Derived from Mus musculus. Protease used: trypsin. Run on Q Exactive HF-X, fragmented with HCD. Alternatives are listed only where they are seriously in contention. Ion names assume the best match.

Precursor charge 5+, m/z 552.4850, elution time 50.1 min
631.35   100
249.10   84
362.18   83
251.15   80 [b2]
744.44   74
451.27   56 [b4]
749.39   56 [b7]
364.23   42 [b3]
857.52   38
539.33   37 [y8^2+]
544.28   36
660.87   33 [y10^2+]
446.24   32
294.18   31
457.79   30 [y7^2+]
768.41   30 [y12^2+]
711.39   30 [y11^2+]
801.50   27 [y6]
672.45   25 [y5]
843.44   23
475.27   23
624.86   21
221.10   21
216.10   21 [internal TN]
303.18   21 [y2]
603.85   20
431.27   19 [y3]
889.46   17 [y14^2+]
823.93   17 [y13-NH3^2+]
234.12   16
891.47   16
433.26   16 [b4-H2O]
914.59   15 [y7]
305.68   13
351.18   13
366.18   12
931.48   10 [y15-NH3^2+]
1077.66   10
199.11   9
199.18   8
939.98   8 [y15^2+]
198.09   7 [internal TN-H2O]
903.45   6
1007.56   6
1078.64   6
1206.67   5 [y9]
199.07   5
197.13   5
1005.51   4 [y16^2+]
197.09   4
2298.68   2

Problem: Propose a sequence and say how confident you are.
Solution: LHISPSNMTNQNTNEYLEKIKQR (prob. 99%)

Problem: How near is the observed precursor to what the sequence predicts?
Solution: The error is +0.7 ppm, given a calculated m/z of 552.4846.

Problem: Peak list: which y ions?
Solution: y2, y3, y5, y6, y7, y8, y9, y10, y11, y12, y14, y15 and y16.

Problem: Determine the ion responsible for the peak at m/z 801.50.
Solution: m/z 801.50 is labelled y6, which refers to the last 6 residues (EKIKQR), charge 1+.

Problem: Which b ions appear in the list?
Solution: b2, b3, b4 and b7.